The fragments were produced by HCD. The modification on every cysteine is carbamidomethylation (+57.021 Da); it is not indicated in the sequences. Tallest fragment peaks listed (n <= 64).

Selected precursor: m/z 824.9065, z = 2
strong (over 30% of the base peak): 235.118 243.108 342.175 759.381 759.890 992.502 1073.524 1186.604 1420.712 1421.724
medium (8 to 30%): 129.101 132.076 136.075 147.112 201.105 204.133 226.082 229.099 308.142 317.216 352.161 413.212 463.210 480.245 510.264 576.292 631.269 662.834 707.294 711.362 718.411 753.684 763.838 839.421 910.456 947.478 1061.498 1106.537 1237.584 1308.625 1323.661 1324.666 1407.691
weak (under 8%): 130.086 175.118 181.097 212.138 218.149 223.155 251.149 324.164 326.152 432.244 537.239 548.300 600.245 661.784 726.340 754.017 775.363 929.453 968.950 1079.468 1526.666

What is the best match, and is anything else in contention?
MPPHIYAITDTAYR [99%]

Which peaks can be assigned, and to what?
| m/z | ion |
|---|---|
| 136.075 | Imm-Y |
| 175.118 | y1 |
| 201.105 | a2 |
| 229.099 | b2 |
| 308.142 | b3-H2O |
| 326.152 | b3 |
| 463.210 | b4 |
| 510.264 | y4 |
| 548.300 | a5 |
| 576.292 | b5 |
| 726.340 | y6 |
| 759.381 | y13++ |
| 839.421 | y7 |
| 910.456 | y8 |
| 1073.524 | y9 |
| 1186.604 | y10 |
| 1323.661 | y11 |
| 1420.712 | y12 |

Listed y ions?
y1, y4, y6, y7, y8, y9, y10, y11, y12 and y13.

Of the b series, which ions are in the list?
b2, b3, b4 and b5.